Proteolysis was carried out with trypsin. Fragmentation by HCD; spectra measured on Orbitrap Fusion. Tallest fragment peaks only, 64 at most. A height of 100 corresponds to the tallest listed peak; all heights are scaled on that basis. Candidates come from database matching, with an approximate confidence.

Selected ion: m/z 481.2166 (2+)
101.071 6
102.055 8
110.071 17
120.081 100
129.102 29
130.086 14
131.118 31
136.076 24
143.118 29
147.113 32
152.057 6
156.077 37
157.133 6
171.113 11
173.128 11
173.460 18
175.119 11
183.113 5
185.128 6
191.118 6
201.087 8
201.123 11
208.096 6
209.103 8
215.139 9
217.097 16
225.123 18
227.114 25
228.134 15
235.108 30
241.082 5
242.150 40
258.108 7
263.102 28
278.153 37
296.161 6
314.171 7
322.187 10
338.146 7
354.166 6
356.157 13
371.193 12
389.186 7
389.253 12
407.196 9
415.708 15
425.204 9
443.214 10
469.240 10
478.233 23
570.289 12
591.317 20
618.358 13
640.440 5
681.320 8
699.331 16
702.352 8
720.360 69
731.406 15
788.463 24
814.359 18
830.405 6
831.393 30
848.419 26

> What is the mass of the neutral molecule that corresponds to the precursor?
First m/z − 1.00728, then × 2: 960.419 Da.

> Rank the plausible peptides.
FDETIEAH
Match confidence: secure

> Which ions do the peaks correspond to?
immonium F at 120.08; y1 at 156.08; a2 at 235.11; b2 at 263.10; y2 at 227.11; y7 at 814.36; immonium H at 110.07; y6 at 699.33; y3 at 356.16; y5 at 570.29; y4 at 469.24; immonium E at 102.06; y2-H2O at 209.10; y6-H2O at 681.32; internal-IEA at 314.17; y3-H2O at 338.15; internal-IEA-H2O at 296.16

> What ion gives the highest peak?
m/z 120.081 is identified as immonium F, representing the immonium ion of phenylalanine.

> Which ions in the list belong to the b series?
b2.

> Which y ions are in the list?
y1, y2, y3, y4, y5, y6 and y7.